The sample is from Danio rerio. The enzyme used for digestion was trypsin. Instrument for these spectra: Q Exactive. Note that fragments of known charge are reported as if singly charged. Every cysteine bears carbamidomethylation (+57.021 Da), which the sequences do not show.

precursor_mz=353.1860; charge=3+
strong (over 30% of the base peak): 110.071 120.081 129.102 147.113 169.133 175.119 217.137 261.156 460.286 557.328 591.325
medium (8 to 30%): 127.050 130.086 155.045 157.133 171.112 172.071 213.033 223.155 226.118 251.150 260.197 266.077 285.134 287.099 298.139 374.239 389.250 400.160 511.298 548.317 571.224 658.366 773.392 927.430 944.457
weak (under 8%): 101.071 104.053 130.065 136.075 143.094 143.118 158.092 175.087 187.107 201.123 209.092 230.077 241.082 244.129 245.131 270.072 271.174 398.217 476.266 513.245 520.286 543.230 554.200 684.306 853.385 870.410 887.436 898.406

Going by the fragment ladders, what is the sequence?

The precursor ion at m/z 353.1860 carries charge 3+, so its neutral mass is 1056.536 Da.

For the y series, read from the C-terminus and start from water plus a proton (19.018):
y1 147.113: +128.095 = K
y2 261.156: +114.043 = N
y3 374.239: +113.083 = L/I
y4 511.298: +137.059 = H
y5 658.366: +147.068 = F
y6 773.392: +115.026 = D
y7 887.436: +114.044 = N
y8 944.457: +57.021 = G
Gap from the last y ion to MH+: 113.09 = L/I

The b ions, taken from the N-terminus, build up from a proton (1.007):
b2 171.112: +170.105 = a mass that would fit A + V, or G + L/I
b(n) 684.306: +513.194 = residues not identified by this step
From the end of the b ladder to the whole peptide (MH+, less water): 355.23 = residues not identified by this step

With a calculated mass of 1056.535 Da, LGNDFHINK is the matched peptide. Caveat: nothing in these steps tells L from I.

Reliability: near certain
Assigned peaks: 110.071 = imm(H), 120.081 = imm(F), 129.102 = y1-H2O, 130.086 = y1-NH3, 143.118 = a2, 147.113 = y1, 171.112 = b2, 244.129 = y2-NH3, 261.156 = y2, 287.099 = int(GND), 374.239 = y3, 398.217 = int(FHI), 400.160 = int(DFH), 511.298 = y4, 513.245 = int(DFHI), 658.366 = y5, 684.306 = b6, 773.392 = y6, 870.410 = y7-NH3, 887.436 = y7, 927.430 = y8-NH3, 944.457 = y8